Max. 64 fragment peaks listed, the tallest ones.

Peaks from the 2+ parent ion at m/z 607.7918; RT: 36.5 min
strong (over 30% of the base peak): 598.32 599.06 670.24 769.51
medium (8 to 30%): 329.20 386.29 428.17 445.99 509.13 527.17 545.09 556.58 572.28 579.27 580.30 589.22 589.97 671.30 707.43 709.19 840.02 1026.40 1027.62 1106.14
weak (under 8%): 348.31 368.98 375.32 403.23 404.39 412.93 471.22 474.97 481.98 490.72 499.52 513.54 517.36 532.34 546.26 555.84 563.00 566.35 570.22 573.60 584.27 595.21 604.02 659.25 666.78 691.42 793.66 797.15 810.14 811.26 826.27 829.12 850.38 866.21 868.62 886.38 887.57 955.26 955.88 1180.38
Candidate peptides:
* STADAVGGGLGGN(-nh3)R	70%
* other	30%
Neutral mass: 1213.569 Da
What each peak is: 329.20 is y3, 386.29 is y4, 670.24 is y8, 769.51 is y9, 955.26 is y11, 1026.40 is y12, 445.99 is b5, 545.09 is b6, 659.25 is b8, 886.38 is b11, 368.98 is y4-NH3, 428.17 is b5-H2O, 527.17 is b6-H2O, 584.27 is b7-H2O, 811.26 is b10-H2O, 598.32 is precursor-H2O^2, 546.26 is b6+i, 671.30 is y8+i

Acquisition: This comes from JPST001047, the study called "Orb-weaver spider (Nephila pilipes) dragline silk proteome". The sample was obtained from Nephila pilipes. The protease here was trypsin. Spectra were acquired on LTQ Orbitrap. The fragment scans are low resolution (about ±0.5 m/z).